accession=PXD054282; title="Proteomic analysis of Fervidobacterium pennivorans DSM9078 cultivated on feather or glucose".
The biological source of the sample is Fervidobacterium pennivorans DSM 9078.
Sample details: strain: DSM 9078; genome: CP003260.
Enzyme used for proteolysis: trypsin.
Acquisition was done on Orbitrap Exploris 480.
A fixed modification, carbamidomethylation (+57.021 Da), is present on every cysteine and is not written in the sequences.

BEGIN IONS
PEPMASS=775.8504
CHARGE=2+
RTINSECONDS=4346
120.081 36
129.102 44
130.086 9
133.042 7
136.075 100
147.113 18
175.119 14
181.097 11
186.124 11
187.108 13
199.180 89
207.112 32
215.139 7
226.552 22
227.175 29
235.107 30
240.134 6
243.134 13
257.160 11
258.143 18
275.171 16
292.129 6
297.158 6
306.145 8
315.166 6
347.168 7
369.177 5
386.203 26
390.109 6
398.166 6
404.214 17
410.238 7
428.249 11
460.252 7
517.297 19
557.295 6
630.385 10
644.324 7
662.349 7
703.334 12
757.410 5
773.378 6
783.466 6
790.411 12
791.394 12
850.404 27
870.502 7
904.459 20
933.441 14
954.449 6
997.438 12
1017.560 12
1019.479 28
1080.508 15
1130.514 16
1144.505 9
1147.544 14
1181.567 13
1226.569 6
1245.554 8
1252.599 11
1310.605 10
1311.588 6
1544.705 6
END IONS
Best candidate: AYATFM(+15.99)FNELGDR
Conf.: near certain, 99%
Calculated mass: 1549.6871 Da
Share of listed intensity explained: 34%
Bonds covered: 9 of 12
Protein: Beta-glucosidase (Ferpe_0040, H9U9K9)
Location: 145-157
Taxon: Fervidobacterium pennivorans
Precursor neutral mass: 1549.686 Da
Peak identities: 136.075 immonium Y, 120.081 immonium F, 207.112 a2, 235.107 b2, 850.404 y7, 1080.508 y9-CH4SO, 175.119 y1, 933.441 y8-CH4SO, 997.438 y8, 703.334 y6, 1252.599 y11-CH4SO, 1144.505 y9, 1245.554 y10, 306.145 b3, 347.168 y3, 460.252 y4
Probably mixed in: IIEGKLESFYQDNCLLEQK (3+), giving 147.113 y1, 227.175 b2, 275.171 y2, 404.214 y3, 517.297 y4, 630.385 y5, 790.411 y6, 904.459 y7, 1017.560 b9, 1019.479 y8, 1147.544 y9, 1310.605 y10, 1544.705 y12